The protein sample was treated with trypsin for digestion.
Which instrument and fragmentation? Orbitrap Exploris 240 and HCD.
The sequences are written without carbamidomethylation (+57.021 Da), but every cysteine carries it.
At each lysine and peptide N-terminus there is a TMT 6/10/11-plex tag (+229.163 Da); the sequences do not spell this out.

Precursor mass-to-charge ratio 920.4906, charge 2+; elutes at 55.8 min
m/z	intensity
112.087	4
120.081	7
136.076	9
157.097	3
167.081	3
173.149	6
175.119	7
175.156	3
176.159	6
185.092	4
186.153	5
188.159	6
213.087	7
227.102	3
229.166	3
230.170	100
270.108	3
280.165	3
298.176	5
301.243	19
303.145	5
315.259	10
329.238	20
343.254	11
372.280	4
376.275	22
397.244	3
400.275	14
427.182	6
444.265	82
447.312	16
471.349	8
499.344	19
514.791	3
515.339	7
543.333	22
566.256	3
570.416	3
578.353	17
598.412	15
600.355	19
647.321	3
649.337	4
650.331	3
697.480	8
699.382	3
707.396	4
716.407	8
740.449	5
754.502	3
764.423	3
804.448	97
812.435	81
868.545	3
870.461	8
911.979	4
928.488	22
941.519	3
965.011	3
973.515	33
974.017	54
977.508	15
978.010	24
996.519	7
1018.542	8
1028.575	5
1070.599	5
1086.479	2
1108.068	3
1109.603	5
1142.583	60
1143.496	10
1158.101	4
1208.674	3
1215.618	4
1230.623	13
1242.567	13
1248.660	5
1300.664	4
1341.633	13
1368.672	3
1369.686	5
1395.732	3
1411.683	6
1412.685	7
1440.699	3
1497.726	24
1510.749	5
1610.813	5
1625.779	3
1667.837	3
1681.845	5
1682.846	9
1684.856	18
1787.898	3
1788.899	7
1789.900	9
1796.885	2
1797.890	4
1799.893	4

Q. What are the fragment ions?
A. y1 (175.119), y6 (649.337), y9 (1086.479), y10 (1143.496), y11 (1242.567), y12 (1341.633), y13 (1440.699), y14 (1497.726), b1 (343.254), b2 (400.275), b3 (499.344), b4 (598.412), b5 (697.480), b6 (754.502), b7 (868.545), b8 (1028.575), b10 (1248.660), b11 (1395.732), a1 (315.259), a2 (372.280), a3 (471.349), a4 (570.416), precursor-NH3^2 (911.979), immonium R-NH3 (112.087), immonium F (120.081), immonium Y (136.076), whole tag (230.170)

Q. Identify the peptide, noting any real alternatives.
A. IGVVVGNCYGFVGNR, confident, 99%
Likely interfering peptide: VDVGPDPSLVYRPDVDPEMAK [z=3] - y1 (376.275), b2 (444.265), y2 (447.312), b3 (543.333), y3 (578.353), b4 (600.355), y4 (707.396), y5 (804.448), b6 (812.435), b8 (996.519), y7 (1018.542), b9 (1109.603), b10 (1208.674), y9 (1230.623)